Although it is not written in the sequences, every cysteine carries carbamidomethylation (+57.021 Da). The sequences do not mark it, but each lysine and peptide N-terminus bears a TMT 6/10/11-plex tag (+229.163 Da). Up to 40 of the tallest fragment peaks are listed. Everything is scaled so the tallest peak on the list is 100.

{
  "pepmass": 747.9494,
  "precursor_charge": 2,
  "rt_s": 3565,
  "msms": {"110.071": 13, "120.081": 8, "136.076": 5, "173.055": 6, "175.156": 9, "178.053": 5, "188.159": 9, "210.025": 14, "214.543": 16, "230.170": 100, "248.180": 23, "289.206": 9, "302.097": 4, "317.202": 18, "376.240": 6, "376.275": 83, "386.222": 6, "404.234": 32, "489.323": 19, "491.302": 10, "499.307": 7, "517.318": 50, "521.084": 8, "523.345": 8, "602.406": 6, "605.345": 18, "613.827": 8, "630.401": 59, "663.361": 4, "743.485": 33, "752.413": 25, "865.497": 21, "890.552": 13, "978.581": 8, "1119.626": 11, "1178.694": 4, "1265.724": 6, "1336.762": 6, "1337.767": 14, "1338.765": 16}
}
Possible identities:
1. SSLLLFNDK [99%]
Mods: only the fixed ones | Monoisotopic mass: 1493.8859 Da | Precursor error: -1.1 ppm | Explained intensity: 76% | Observed mass: 1493.884 Da
Explained peaks: 120.08 = imm(F), 230.17 = intact tag, 289.21 = a1, 317.20 = b1, 376.24 = a2, 376.28 = y1, 386.22 = b2-18, 404.23 = b2, 489.32 = a3, 491.30 = y2, 499.31 = b3-18, 517.32 = b3, 602.41 = a4, 605.35 = y3, 630.40 = b4, 743.49 = b5, 752.41 = y4, 865.50 = y5, 890.55 = b6, 978.58 = y6, 1119.63 = b8, 1178.69 = y8

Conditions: Digestion was done with trypsin.